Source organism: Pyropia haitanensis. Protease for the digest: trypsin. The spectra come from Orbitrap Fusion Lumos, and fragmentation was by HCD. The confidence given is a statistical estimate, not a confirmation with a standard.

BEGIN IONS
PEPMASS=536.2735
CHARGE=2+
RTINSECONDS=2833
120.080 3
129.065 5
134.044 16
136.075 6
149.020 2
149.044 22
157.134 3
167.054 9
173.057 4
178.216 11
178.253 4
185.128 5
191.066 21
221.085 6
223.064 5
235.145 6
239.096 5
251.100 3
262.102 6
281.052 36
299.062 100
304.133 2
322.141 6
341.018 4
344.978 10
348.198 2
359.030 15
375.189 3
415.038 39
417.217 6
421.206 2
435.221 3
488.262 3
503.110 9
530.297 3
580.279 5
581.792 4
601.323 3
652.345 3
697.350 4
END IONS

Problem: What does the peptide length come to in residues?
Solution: Peptide length = 10 residues.

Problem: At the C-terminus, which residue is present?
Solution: Aspartate (D).

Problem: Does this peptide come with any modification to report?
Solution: Nope.

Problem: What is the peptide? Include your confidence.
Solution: YVSYALLAGD
Confidence: confident, 99%

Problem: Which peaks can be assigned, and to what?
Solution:
| m/z | ion |
|---|---|
| 134.044 | y1 |
| 136.075 | Y immonium |
| 173.057 | y2-H2O |
| 191.066 | y2 |
| 235.145 | a2 |
| 262.102 | y3 |
| 375.189 | y4 |
| 488.262 | y5 |
| 697.350 | b6 |